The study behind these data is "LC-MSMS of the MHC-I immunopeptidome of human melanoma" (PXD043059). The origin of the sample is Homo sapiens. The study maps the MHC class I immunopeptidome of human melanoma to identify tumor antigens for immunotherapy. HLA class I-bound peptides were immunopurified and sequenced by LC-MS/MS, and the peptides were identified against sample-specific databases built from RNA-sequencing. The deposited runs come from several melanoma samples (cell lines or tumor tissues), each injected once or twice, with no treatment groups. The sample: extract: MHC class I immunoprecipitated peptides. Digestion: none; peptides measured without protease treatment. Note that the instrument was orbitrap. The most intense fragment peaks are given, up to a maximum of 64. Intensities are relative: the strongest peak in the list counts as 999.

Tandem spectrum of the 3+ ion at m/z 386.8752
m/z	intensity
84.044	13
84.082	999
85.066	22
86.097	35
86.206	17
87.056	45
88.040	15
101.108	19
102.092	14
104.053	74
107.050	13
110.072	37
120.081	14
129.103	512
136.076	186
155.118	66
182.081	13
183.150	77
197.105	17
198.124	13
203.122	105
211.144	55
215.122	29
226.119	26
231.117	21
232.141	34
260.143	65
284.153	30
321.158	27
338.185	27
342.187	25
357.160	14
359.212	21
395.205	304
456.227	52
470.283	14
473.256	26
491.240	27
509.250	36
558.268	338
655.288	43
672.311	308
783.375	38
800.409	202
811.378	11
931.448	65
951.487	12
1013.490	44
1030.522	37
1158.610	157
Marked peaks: 84.082 -> immonium K-NH3, 558.268 -> y4+, 672.311 -> y5+, 395.205 -> y3+, 800.409 -> y6+, 136.076 -> immonium Y, 1158.610 -> precursor+, 203.122 -> VM-CO internal, 104.053 -> immonium M, 931.448 -> y7+, 260.143 -> MK internal, 211.144 -> b2-NH3+, 87.056 -> immonium N, 1013.490 -> y8-NH3+, 655.288 -> y5-NH3+, 783.375 -> y6-NH3+, 1030.522 -> y8+, 338.185 -> y2+, 321.158 -> y2-NH3+, 491.240 -> NYGR internal, 473.256 -> VMKN internal, 342.187 -> b3-NH3+, 231.117 -> VM internal, 359.212 -> b3+, 101.108 -> a1+, 470.283 -> b4-NH3+, 182.081 -> y1+
Suggested sequence: KVMKNYGRY [99%]
Elemental formula: C52H83N15O13S
Calculated mass: 1157.6015 Da
Mass error: +1.9 ppm
Explained intensity: 75%
Cleavages seen: 8 of 8
Protein: Gamma-glutamyl hydrolase (GGH, Q92820)
Position in protein: 46-54
Residues the ladder does not order: none